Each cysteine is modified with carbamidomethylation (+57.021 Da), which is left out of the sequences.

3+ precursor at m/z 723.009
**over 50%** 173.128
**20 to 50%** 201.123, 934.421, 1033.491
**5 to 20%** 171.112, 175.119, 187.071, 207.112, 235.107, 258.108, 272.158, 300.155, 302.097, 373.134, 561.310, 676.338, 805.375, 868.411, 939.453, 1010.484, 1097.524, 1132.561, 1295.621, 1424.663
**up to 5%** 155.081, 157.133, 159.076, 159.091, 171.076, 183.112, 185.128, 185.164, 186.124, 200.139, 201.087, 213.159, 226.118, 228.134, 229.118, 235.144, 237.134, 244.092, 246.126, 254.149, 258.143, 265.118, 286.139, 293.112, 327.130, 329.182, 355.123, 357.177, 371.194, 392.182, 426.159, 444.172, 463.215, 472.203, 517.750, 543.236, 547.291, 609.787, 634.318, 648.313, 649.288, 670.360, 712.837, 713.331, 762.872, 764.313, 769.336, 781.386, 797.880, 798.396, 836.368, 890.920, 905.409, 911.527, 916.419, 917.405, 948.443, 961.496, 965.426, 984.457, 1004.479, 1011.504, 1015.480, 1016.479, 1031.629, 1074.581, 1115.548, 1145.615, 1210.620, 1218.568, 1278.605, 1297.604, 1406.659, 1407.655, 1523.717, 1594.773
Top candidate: SLADGEAVEYVVEEDSNGRK
Confidence: very strong
Modified residues: none; Molecular formula: C90H143N25O37; Theoretical neutral mass: 2166.0077 Da; Share of listed intensity explained: 66%; Protein's organism: Phaeodactylum tricornutum; Neutral mass: 2166.005 Da; Residues whose order the peaks leave open: S1-L2, G5-E6, S16-K20
Explained peaks: 561.31 (y5) | 676.34 (y6 +D) | 805.38 (y7 +E) | 934.42 (y8 +E) | 1033.49 (y9 +V) | 1132.56 (y10 +V) | 1295.62 (y11 +Y) | 648.31 (y11(2+)) | 1424.66 (y12 +E) | 712.84 (y12(2+)) | 1523.72 (y13 +V) | 1594.77 (y14 +A) | 797.88 (y14(2+)) | 890.92 (y16(2+) +GE) | 948.44 (y17(2+) +D) | 201.12 (b2 +SL) | 272.16 (b3 +A) | 916.42 (y8-H2O) | 917.41 (y8-NH3) | 1015.48 (y9-H2O) | 1016.48 (y9-NH3) | 1115.55 (y10-NH3) | 1278.61 (y11-NH3) | 1406.66 (y12-H2O) | 1407.66 (y12-NH3) | 183.11 (b2-H2O) | 254.15 (b3-H2O) | 173.13 (a2) | 157.13 (LA-CO internal) | 159.08 (AD-CO internal) | 171.11 (AV internal) | 185.13 (LA internal) | 187.07 (AD internal) | 201.09 (EA internal) | 229.12 (VE internal) | 244.09 (ADG internal) | 258.11 (GEA internal) | 265.12 (EY-CO internal) | 293.11 (EY internal) | 300.16 (LAD internal) | 302.10 (DGE internal) | 357.18 (LADG internal) | 373.13 (ADGE internal) | 392.18 (VEY internal) | 463.22 (AVEY internal)

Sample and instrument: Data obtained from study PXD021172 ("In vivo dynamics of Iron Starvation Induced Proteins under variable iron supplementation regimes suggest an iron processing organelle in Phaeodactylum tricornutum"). The sample was obtained from Phaeodactylum tricornutum. Protease used: trypsin. The measurements were made on Q Exactive Plus.